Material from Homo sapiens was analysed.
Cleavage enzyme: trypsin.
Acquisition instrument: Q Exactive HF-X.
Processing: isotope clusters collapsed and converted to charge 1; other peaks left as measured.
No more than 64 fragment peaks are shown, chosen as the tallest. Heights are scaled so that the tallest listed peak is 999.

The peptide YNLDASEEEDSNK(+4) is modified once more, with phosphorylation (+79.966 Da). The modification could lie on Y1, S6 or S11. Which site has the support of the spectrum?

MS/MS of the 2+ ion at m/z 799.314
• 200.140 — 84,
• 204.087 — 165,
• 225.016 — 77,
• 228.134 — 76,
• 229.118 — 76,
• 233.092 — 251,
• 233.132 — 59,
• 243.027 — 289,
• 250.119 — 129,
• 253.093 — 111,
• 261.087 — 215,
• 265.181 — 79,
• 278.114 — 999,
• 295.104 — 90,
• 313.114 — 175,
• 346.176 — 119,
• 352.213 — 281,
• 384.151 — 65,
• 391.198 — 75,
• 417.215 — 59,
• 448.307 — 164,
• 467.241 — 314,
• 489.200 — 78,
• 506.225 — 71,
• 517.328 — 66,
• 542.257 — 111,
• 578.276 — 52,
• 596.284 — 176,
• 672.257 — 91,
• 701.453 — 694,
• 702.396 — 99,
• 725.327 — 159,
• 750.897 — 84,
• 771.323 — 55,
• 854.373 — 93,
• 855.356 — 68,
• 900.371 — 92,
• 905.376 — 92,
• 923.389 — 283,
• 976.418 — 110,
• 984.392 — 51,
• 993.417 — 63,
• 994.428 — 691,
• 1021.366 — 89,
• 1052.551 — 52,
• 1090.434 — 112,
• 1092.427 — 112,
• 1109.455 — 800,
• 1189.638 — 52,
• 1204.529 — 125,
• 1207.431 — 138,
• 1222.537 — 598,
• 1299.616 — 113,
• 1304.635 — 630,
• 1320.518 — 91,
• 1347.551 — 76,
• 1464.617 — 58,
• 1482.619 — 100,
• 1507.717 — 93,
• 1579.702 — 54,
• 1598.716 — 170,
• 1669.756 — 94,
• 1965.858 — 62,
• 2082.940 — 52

YNLDAS(ph)EEEDSNK(+4), modified at S6. A modification at S6 accounts for b2 at 278.114, y10 at 1207.431 and y11 at 1320.518, whereas one at Y1 does not. Looking at y3 at 352.213, y4 at 467.241 and y5 at 596.284, the match is with S6, not with S11.

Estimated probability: 0.99
Identified fragments:
- b2, 278.114
- y10-H3PO4, 1109.455
- y9-H3PO4, 994.428
- y11-H3PO4, 1222.537
- y4, 467.241
- y8-H3PO4, 923.389
- y3, 352.213
- b2-NH3, 261.087
- y5, 596.284
- y6, 725.327
- y10, 1207.431
- a2, 250.119
- y7, 854.373
- y11, 1320.518
- y8, 1021.366
- NL-CO internal, 200.140
- y2, 265.181
- b4-NH3, 489.200
- LD internal, 229.118
- NL internal, 228.134
- b3, 391.198
- b4, 506.225
- y5-H2O, 578.276